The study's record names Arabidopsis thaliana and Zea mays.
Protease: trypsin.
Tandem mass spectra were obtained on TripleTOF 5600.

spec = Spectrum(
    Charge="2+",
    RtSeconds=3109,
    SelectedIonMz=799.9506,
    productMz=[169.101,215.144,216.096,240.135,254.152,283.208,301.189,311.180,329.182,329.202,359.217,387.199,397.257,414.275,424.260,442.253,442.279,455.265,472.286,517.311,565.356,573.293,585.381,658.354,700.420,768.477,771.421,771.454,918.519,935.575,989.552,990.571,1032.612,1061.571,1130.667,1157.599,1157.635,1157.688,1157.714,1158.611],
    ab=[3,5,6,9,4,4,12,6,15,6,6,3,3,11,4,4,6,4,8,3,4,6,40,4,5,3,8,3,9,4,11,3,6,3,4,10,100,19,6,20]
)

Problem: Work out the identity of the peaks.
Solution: 169.10 = internal PA; 215.14 = b2; 240.14 = internal PAA; 254.15 = b3-H2O; 301.19 = a4; 311.18 = b4-H2O; 329.18 = b4; 414.28 = a5; 424.26 = b5-H2O; 442.28 = b5; 455.27 = y4-NH3; 472.29 = y4; 585.38 = y5; 700.42 = y6; 771.42 = y7; 918.52 = y8; 989.55 = y9; 990.57 = y9 M+1; 1157.64 = y11

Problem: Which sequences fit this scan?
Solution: LTGGIPAAFADLPSLR
Chance of being right: 99%